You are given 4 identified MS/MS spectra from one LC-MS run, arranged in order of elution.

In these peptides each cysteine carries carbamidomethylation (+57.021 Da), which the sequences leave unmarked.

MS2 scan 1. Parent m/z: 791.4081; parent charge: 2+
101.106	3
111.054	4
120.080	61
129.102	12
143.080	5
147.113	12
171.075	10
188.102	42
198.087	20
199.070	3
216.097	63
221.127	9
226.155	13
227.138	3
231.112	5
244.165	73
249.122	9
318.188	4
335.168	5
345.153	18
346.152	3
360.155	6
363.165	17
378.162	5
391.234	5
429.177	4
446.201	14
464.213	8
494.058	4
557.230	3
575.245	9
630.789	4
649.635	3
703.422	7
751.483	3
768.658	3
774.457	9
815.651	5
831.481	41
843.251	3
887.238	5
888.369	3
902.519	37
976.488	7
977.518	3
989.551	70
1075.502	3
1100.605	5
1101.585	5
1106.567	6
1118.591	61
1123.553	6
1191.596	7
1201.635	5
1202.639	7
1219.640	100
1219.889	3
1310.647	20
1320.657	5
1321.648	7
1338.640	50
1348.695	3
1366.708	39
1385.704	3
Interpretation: NTFTESAGARVGFPK (prob. 0.99)
Modifications: none | Molecular formula: C70H108N20O22 | Monoisotopic mass: 1580.7947 Da
Fragment matches:
101.106	3	imm. K
111.054	4	?
120.080	61	imm. F
129.102	12	y1-18
143.080	5	?
147.113	12	y1
171.075	10	?
188.102	42	a2
198.087	20	b2-18
199.070	3	b2-17
216.097	63	b2
221.127	9	internal TF-28
226.155	13	y2-18
227.138	3	y2-17
231.112	5	internal TF-18
244.165	73	y2
249.122	9	internal TF
318.188	4	?
335.168	5	a3
345.153	18	b3-18
346.152	3	?
360.155	6	?
363.165	17	b3
378.162	5	?
391.234	5	y3
429.177	4	?
446.201	14	b4-18
464.213	8	b4
494.058	4	?
557.230	3	?
575.245	9	b5-18
630.789	4	?
649.635	3	?
703.422	7	y6
751.483	3	?
768.658	3	?
774.457	9	y7
815.651	5	?
831.481	41	y8
843.251	3	?
887.238	5	?
888.369	3	?
902.519	37	y9
976.488	7	?
977.518	3	?
989.551	70	y10
1075.502	3	?
1100.605	5	?
1101.585	5	?
1106.567	6	?
1118.591	61	y11
1123.553	6	?
1191.596	7	?
1201.635	5	y12-18
1202.639	7	y12-18 13C
1219.640	100	y12
1219.889	3	?
1310.647	20	a13
1320.657	5	?
1321.648	7	?
1338.640	50	b13
1348.695	3	y13-18
1366.708	39	y13
1385.704	3	?

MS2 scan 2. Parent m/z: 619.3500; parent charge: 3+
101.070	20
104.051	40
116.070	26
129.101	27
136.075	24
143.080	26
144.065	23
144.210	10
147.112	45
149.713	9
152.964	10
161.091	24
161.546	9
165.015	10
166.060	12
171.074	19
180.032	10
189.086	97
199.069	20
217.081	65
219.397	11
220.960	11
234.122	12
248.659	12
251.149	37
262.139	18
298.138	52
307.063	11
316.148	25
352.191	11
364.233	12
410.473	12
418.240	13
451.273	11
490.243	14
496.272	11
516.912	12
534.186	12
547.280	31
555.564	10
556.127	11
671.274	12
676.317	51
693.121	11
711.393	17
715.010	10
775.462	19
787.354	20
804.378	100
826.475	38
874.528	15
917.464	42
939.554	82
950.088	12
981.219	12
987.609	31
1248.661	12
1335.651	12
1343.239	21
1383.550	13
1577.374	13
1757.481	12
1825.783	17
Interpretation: DTVLGRLALLQEERDK (prob. 0.99)
Modifications: none | Molecular formula: C79H138N24O27 | Monoisotopic mass: 1855.0163 Da
Fragment matches:
101.070	20	imm. Q
104.051	40	?
116.070	26	?
129.101	27	y1-18
136.075	24	?
143.080	26	?
144.065	23	?
144.210	10	?
147.112	45	y1
149.713	9	?
152.964	10	?
161.091	24	?
161.546	9	?
165.015	10	?
166.060	12	?
171.074	19	?
180.032	10	?
189.086	97	a2
199.069	20	b2-18
217.081	65	b2
219.397	11	?
220.960	11	?
234.122	12	?
248.659	12	?
251.149	37	?
262.139	18	y2
298.138	52	b3-18
307.063	11	?
316.148	25	b3
352.191	11	?
364.233	12	?
410.473	12	?
418.240	13	y3
451.273	11	?
490.243	14	?
496.272	11	?
516.912	12	?
534.186	12	?
547.280	31	y4
555.564	10	?
556.127	11	?
671.274	12	?
676.317	51	y5
693.121	11	?
711.393	17	?
715.010	10	?
775.462	19	?
787.354	20	y6-17
804.378	100	y6
826.475	38	b8
874.528	15	?
917.464	42	y7
939.554	82	b9
950.088	12	?
981.219	12	?
987.609	31	?
1248.661	12	?
1335.651	12	?
1343.239	21	?
1383.550	13	?
1577.374	13	?
1757.481	12	?
1825.783	17	?

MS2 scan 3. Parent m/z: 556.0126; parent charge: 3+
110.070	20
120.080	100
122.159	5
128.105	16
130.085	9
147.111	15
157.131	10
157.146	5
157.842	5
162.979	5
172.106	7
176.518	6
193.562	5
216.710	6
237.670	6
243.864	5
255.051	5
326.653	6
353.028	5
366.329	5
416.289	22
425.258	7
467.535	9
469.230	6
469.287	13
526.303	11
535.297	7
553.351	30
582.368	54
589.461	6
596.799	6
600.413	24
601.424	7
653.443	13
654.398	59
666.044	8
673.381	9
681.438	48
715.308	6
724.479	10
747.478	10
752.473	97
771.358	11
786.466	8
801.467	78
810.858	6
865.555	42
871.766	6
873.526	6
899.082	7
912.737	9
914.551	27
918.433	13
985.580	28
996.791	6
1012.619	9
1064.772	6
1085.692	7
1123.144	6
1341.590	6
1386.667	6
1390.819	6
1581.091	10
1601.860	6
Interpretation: IRQALVAIFTHLRK (prob. 0.99)
Modifications: none | Molecular formula: C77H132N24O17 | Monoisotopic mass: 1665.0202 Da
Fragment matches:
110.070	20	imm. H
120.080	100	imm. F
122.159	5	?
128.105	16	?
130.085	9	y1-17
147.111	15	y1
157.131	10	?
157.146	5	?
157.842	5	?
162.979	5	?
172.106	7	?
176.518	6	?
193.562	5	?
216.710	6	?
237.670	6	?
243.864	5	?
255.051	5	?
326.653	6	?
353.028	5	?
366.329	5	?
416.289	22	y3
425.258	7	?
467.535	9	?
469.230	6	?
469.287	13	b4
526.303	11	?
535.297	7	?
553.351	30	y4
582.368	54	b5
589.461	6	?
596.799	6	?
600.413	24	?
601.424	7	?
653.443	13	a6
654.398	59	y5
666.044	8	?
673.381	9	?
681.438	48	b6
715.308	6	?
724.479	10	a7
747.478	10	?
752.473	97	b7
771.358	11	?
786.466	8	?
801.467	78	y6
810.858	6	?
865.555	42	b8
871.766	6	?
873.526	6	?
899.082	7	?
912.737	9	?
914.551	27	y7
918.433	13	?
985.580	28	y8
996.791	6	?
1012.619	9	b9
1064.772	6	?
1085.692	7	?
1123.144	6	?
1341.590	6	?
1386.667	6	?
1390.819	6	?
1581.091	10	?
1601.860	6	?

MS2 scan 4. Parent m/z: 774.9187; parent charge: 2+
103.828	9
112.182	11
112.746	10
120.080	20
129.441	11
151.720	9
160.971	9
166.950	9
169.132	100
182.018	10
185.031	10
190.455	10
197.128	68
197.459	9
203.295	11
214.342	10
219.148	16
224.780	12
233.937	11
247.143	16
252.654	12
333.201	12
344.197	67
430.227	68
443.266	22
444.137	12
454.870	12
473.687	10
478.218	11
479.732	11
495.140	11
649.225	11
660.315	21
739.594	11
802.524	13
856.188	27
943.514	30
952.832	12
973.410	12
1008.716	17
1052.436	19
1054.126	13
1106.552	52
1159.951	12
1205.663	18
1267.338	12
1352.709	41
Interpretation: PVFVYGLLTEPGEK (prob. 0.90)
Modifications: none | Molecular formula: C74H113N15O21 | Monoisotopic mass: 1547.8235 Da
Fragment matches:
103.828	9	?
112.182	11	?
112.746	10	?
120.080	20	imm. F
129.441	11	?
151.720	9	?
160.971	9	?
166.950	9	?
169.132	100	a2
182.018	10	?
185.031	10	?
190.455	10	?
197.128	68	b2
197.459	9	?
203.295	11	?
214.342	10	?
219.148	16	internal VF-28
224.780	12	?
233.937	11	?
247.143	16	internal VF
252.654	12	?
333.201	12	?
344.197	67	b3
430.227	68	y4
443.266	22	b4
444.137	12	?
454.870	12	?
473.687	10	?
478.218	11	?
479.732	11	?
495.140	11	?
649.225	11	?
660.315	21	y6
739.594	11	?
802.524	13	?
856.188	27	?
943.514	30	y9
952.832	12	?
973.410	12	?
1008.716	17	?
1052.436	19	?
1054.126	13	?
1106.552	52	y10
1159.951	12	?
1205.663	18	y11
1267.338	12	?
1352.709	41	y12

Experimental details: The origin of the sample is Homo sapiens. The protease used was trypsin. Precursors were fragmented using HCD.